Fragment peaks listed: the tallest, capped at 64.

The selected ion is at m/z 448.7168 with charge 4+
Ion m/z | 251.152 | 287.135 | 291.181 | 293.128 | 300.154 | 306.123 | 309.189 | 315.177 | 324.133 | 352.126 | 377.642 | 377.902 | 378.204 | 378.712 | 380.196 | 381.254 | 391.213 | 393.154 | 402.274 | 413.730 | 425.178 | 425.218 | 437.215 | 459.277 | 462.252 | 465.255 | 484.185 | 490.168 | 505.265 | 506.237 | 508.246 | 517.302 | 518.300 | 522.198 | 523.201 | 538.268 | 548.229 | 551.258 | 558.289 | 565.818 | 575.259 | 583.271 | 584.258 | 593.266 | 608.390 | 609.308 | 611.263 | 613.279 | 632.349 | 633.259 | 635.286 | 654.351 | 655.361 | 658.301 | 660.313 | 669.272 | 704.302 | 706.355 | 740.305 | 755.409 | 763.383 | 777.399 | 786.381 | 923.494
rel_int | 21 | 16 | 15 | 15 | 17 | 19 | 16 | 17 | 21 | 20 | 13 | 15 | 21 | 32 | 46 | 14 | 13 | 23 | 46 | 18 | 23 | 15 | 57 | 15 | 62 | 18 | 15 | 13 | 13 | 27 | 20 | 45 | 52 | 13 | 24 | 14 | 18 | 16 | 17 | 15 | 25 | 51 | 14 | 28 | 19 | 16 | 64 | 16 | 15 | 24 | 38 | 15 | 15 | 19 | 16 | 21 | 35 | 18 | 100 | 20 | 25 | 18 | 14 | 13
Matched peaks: 402.274 = y4, 517.302 = y5 +N(deam), 654.351 = y6 +H, 755.409 = y7 +T, 378.204 = y7++, 413.730 = y8++ +A, 923.494 = y9 +P, 462.252 = y9++, 251.152 = b2 +IH, 380.196 = b3 +E, 437.215 = b4 +G, 611.263 = b5 +C(pam), 740.305 = b6 +E, 583.271 = a5, 306.123 = int HEG-H2O, 324.133 = int HEG, 425.178 = int ATHN(deam)
Assignment: IHEGC(pam)EEPATHN(deam)ALAK
Confidence: 0.98
Modifications: propionamide on C5 and deamidation on N12 | Calculated mass: 1790.8257 Da | Mass error: +6.9 ppm | Explained intensity: 41% | Bonds covered: 11 of 15 | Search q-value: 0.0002 | Protein match: Clathrin heavy chain 1 (CLTC, Q00610) | Location: 866-881 | Species: Homo sapiens | Precursor neutral mass: 1790.838 Da | Stretches of unproven order: I1-H2, A13-K16

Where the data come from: Origin (species): Homo sapiens. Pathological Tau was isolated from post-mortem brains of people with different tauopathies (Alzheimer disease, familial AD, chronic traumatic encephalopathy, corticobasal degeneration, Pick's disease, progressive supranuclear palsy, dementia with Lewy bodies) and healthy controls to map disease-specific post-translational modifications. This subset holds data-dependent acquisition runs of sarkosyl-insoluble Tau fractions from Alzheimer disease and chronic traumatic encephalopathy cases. Recorded for this sample: material: cerebral cortex; clinical group: Alzheimer disease; extract: sarkosyl-insoluble fraction. The enzyme used for digestion was trypsin. Mass spectrometer: timsTOF Pro.